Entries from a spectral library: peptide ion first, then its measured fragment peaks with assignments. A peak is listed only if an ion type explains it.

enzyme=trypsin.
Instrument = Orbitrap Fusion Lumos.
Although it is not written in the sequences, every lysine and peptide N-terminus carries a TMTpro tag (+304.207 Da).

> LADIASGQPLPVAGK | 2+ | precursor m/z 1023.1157
211.144 36 internal-PL
268.165 36 internal-PVA
305.214 113 cleaved tag
390.302 104 a1
418.298 349 b1
451.320 215 y1
489.335 167 b2
508.341 437 y2
579.378 424 y3
604.362 677 b3
678.446 40 y4
689.449 69 a4
717.446 348 b4
760.489 25 a5
775.498 999 y5
788.482 320 b5
857.501 44 b6-H2O
875.510 147 b6
888.583 42 y6
914.528 69 b7-H2O
932.534 140 b7
985.635 514 y7
1014.609 82 parent-NH3^2
1032.601 115 a8
1060.595 607 b8
1157.652 50 b9
1170.715 49 y9
1257.748 97 y10
1270.734 198 b10
1328.785 43 y11
1441.873 48 y12
1466.844 35 b12
1467.857 46 b12 M+1
Confidence: 99%

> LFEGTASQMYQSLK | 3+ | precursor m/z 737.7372
136.075 193 imm(Y)
198.087 41 internal-SQ-H2O
216.097 192 internal-SQ
267.116 106 internal-MY-CO
287.134 31 internal-ASQ
292.129 68 internal-YQ
295.111 45 internal-MY
305.214 97 cleaved tag
347.138 54 internal-SQM
361.151 64 internal-YQS-H2O
379.161 54 internal-YQS
381.246 116 y4-H2O^2
390.303 46 a1
418.298 291 b1
451.319 999 y1
564.403 528 y2
565.365 283 b2
633.423 53 y3-H2O
651.435 893 y3
694.408 337 b3
751.429 296 b4
761.477 74 y4-H2O
762.467 208 y4-NH3
779.492 331 y4
834.466 253 b5-H2O
852.477 397 b5
895.520 59 a6
905.503 100 b6-H2O
923.513 405 b6
942.555 195 y5
992.535 172 b7-H2O
1010.548 209 b7
1073.600 65 y6
1120.595 144 b8-H2O
1138.604 296 b8
1269.645 147 b9
Confidence: 99%